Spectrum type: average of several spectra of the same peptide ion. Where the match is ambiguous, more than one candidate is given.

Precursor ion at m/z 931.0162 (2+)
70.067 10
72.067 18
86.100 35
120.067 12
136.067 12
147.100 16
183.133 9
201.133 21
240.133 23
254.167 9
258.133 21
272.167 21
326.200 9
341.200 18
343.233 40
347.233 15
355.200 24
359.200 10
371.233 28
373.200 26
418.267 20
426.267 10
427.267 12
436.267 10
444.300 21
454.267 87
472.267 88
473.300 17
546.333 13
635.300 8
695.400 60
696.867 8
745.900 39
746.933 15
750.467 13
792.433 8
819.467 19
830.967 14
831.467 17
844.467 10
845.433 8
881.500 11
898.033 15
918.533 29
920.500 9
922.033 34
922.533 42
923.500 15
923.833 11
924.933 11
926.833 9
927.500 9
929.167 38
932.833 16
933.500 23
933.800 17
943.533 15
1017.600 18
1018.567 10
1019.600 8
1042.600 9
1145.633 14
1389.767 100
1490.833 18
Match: VTGLTPFQVVC[Carbamidomethyl]LQASLK
Conf.: 99%
Modifications: carbamidomethylation on C11
Elemental formula: C84H141N21O24S
Intensity explained: 65%
Backbone bonds with an ion: 11 of 16
Protein: Bile acid-CoA:amino acid N-acyltransferase (Baat, Q63276)
Organism: Rattus norvegicus
Fragment matches:
- 347.233: y3 +SLK
- 418.267: y4 +A
- 546.333: y5 +Q
- 819.467: y7 +C[Carbamidomethyl]L
- 918.533: y8 +V
- 1017.600: y9 +V
- 1145.633: y10 +Q
- 1389.767: y12 +PF
- 695.400: y12^2+
- 1490.833: y13 +T
- 745.900: y13^2+
- 830.967: y15^2+ +GL
- 881.500: y16^2+ +T
- 201.133: b2 +VT
- 371.233: b4 +GL
- 472.267: b5 +T
- 844.467: b8 +PFQ
- 943.533: b9 +V
- 1042.600: b10 +V
- 240.133: b3-H2O
- 454.267: b5-H2O
- 343.233: a4
- 922.033: prec-H2O^2+
- 922.533: prec-NH3^2+
- 272.167: int TGL
- 373.200: int VC[Carbamidomethyl]L
- 70.067: P immonium
- 86.100: L/I immonium
- 831.467: y15^2+ M+1

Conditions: This sample is of Rattus norvegicus origin. Fragmentation type: CID.